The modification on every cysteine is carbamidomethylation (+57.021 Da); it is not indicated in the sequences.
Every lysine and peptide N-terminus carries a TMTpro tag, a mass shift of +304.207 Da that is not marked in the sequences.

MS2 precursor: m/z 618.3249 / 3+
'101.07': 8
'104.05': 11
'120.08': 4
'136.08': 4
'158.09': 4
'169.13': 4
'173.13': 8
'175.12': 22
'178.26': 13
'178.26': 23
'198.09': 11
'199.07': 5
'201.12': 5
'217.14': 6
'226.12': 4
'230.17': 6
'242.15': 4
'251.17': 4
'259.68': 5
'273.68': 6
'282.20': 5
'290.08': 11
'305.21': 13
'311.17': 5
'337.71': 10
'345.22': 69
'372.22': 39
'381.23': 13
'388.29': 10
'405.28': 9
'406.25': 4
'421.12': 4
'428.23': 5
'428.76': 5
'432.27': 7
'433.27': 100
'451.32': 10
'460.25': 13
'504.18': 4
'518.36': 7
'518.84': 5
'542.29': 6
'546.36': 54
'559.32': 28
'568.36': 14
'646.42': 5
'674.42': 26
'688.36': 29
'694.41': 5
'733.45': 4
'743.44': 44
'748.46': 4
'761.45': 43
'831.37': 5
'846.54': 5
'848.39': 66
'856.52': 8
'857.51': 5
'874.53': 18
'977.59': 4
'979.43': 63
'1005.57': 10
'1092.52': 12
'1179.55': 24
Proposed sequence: QIQSLMCEVDGLR
Confidence in the match: 0.99
Also possible: none
Modified residues: only the fixed ones; Formula: C71[13C]7H134N20[15N]2O25S2; Error: +1.1 ppm; Matched intensity: 75%; Taxon: Mus musculus; Measured neutral mass: 1851.953 Da
Peak assignments: 101.07 Imm-Q, 104.05 Imm-M, 158.09 y1-NH3, 173.13 SL-CO internal, 175.12 y1, 201.12 SL internal, 242.15 IQ internal, 290.08 CE internal, 305.21 tag ion, 345.22 y3, 405.28 a1, 421.12 MCE internal, 433.27 b1, 460.25 y4, 504.18 CEVD internal, 518.36 a2, 542.29 y5-NH3, 546.36 b2, 559.32 y5, 646.42 a3, 674.42 b3, 688.36 y6, 733.45 a4, 743.44 b4-H2O, 761.45 b4, 831.37 y7-NH3, 846.54 a5, 848.39 y7, 856.52 b5-H2O, 874.53 b5, 979.43 y8, 1005.57 b6, 1092.52 y9, 1179.55 y10

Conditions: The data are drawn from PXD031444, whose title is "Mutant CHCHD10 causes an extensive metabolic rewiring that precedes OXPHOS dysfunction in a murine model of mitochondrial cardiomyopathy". The biological source of the sample is Mus musculus. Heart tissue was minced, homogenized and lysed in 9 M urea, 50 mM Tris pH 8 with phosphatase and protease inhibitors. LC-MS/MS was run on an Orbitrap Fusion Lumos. Experimental condition: material: heart. Enzymatic digestion was performed using trypsin. For these measurements the instrument was Orbitrap Fusion Lumos and fragmentation was done by HCD.